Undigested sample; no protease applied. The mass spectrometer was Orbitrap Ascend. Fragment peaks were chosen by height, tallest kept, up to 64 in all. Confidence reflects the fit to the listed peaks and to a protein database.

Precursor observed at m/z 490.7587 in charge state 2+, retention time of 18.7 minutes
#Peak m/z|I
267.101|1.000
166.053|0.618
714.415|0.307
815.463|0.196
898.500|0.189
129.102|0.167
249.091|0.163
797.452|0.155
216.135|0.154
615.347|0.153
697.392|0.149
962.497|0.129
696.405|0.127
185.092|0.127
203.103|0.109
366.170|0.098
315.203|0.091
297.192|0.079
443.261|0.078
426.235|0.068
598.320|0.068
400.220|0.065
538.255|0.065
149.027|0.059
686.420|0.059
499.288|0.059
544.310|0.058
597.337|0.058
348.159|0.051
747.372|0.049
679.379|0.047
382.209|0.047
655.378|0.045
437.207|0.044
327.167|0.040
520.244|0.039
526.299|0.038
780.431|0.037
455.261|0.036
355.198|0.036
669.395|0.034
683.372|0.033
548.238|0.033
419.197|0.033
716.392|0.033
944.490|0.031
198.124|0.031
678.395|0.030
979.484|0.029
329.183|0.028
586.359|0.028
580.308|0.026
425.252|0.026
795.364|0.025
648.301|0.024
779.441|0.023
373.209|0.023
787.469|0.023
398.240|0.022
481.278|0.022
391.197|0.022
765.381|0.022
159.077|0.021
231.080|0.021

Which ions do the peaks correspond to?
166.053 y1, 267.101 y2, 366.170 y3, 437.207 y4, 538.255 y5, 765.381 y7, 216.135 b2, 315.203 b3, 443.261 b4, 544.310 b5, 615.347 b6, 714.415 b7, 815.463 b8, 203.103 y2-CH4SO, 249.091 y2-H2O, 348.159 y3-H2O, 373.209 y4-CH4SO, 419.197 y4-H2O, 520.244 y5-H2O, 648.301 y6-H2O, 747.372 y7-H2O, 198.124 b2-H2O, 297.192 b3-H2O, 425.252 b4-H2O, 426.235 b4-NH3, 526.299 b5-H2O, 597.337 b6-H2O, 598.320 b6-NH3, 696.405 b7-H2O, 697.392 b7-NH3, 797.452 b8-H2O, 686.420 a7, 787.469 a8, 329.183 internal VQT, 400.220 internal VQTA

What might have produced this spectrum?
SKVQTAVTM(ox) (0.99)

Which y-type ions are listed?
y1, y2, y3, y4, y5 and y7.

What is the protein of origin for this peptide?
Charged multivesicular body protein 1a (CHMP1A, Q9HD42), residues 74 to 82.

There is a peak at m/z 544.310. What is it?
The identity of the m/z 544.310 peak is b5: the first 5 residues (SKVQT), charge 1+.

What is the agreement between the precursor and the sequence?
That is an error of +2.1 ppm, since the calculated m/z is 490.7577.